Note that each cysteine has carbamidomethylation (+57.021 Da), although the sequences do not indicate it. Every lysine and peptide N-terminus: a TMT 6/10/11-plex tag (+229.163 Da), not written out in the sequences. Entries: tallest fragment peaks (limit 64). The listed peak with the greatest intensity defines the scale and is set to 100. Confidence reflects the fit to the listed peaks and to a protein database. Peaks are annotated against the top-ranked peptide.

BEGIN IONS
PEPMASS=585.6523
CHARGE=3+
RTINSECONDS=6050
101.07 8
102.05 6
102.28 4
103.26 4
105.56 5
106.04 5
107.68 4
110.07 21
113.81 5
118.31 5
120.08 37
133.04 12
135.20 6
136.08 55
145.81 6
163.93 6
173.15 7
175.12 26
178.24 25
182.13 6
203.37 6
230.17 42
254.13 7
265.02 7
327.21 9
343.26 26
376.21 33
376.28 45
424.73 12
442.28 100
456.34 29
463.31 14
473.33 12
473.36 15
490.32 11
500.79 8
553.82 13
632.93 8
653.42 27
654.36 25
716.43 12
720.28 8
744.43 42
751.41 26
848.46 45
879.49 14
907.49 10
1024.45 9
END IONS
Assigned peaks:
y(1)	175.12
y(4)	442.28
y(6)	654.36
y(7)	751.41
y(7) 2+	376.21
y(8)	848.46
y(8) 2+	424.73
b(1)	343.26
b(2)	456.34
b(4)	744.43
b(5)	907.49
y(3)-H2O	327.21
a(4)	716.43
a(5)	879.49
Imm-Q	101.07
Imm-C(cam)	133.04
Imm-Y	136.08
whole tag	230.17
Best candidate: LLQCYPPPDPAVR
Est. probability: 0.99
Chemical formula: C77[13C]4H128N19[15N]O21S | Theoretical neutral mass: 1753.9388 Da | Backbone bonds with an ion: 8 of 12 | Protein: AP-2 complex subunit alpha (AP2A2, A0ABI7W4J1) | Protein positions: 264-276

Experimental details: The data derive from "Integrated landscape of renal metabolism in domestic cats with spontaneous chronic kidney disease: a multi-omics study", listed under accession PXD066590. The specimen is from Felis catus. Conditions of this sample: material: kidney medulla. Proteolysis was carried out with trypsin. MS used: Orbitrap Fusion Lumos.